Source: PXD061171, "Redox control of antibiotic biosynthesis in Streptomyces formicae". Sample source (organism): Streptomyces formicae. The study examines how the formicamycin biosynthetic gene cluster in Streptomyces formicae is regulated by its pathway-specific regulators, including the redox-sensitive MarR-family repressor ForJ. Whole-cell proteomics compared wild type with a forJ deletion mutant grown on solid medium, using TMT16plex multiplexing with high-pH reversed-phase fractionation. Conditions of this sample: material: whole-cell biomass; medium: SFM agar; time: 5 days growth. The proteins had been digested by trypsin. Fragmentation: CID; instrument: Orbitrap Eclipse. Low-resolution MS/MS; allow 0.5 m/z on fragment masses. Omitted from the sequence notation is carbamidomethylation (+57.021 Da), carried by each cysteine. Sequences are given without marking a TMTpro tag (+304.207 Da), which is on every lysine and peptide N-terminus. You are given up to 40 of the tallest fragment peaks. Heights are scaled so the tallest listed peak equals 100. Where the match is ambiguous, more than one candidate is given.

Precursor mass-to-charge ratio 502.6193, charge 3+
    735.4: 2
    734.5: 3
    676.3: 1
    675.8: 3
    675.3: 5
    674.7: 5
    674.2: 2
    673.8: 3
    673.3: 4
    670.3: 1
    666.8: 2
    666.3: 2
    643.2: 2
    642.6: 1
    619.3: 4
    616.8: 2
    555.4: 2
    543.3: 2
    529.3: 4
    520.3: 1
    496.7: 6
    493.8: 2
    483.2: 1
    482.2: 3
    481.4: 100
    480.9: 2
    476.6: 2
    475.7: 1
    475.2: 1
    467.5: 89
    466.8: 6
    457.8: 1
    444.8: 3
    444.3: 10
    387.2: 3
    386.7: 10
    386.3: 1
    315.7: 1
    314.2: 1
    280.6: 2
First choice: VRPDDVVM(ox)VR 90%
Formula: C58[13C]7H113N17[15N]2O19S
Mass error: +0.3 ppm
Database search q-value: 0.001
Species: Streptomyces formicae
Peak identities: 386.7 is b4^2, 444.3 is b5^2, 619.3 is y5, 734.5 is y6, 616.8 is b8^2, 493.8 is b6^2, 666.3 is b9^2, 735.4 is y6 iso1